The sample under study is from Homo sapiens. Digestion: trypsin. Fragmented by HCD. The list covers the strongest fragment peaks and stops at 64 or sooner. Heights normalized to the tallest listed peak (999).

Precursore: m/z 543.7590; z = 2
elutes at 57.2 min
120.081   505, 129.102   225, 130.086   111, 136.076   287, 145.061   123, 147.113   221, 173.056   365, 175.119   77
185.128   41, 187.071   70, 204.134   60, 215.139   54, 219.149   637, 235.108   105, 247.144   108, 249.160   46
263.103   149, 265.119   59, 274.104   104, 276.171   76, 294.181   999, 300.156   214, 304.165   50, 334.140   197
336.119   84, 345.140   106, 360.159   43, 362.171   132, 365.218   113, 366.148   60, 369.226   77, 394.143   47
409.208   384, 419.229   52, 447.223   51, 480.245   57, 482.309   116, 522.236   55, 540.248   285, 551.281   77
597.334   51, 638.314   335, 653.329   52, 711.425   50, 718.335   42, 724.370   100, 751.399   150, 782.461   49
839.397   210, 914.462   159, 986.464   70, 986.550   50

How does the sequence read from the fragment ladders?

The precursor has m/z 543.7590 and charge 2+, which gives a neutral mass of 1085.503 Da.

From the C-terminus, the y series, with water plus one proton (19.018) as its origin:
y1 147.113: +128.095 = K
y2 294.181: +147.068 = F
y3 365.218: +71.037 = A
y4 480.245: +115.027 = D
y5 551.281: +71.036 = A
y6 638.314: +87.033 = S
y7 751.399: +113.085 = L/I
y8 914.462: +163.063 = Y
Spacing between the final y ion and MH+: 172.05 = tentatively D + G, order unknown

b ions read from the N-terminal end; the starting point is a proton (1.007):
b ion 173.056: +172.049 = tentatively D + G, order unknown
b ion 336.119: +163.063 = Y

Together the steps give <172.049>YLSADAFK, with each open stretch written as its mass. Any L could be I.

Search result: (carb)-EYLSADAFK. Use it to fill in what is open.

172.049 Da is (carb)-E, whose residues add up to 172.048.
Its calculated mass is 1085.503 Da, and the precursor gives 1085.503.

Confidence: confident, 99%
Peak labels:
ion	m/z
immonium F	120.081
y_1-H2O	129.102
y_1-NH3	130.086
immonium Y	136.076
a_1	145.061
y_1	147.113
b_1	173.056
AD internal	187.071
SAD internal	274.104
y_2-H2O	276.171
y_2	294.181
DAF internal	334.140
b_2	336.119
SADA internal	345.140
y_3	365.218
y_4	480.245
y_5	551.281
y_6	638.314
y_7	751.399
y_8	914.462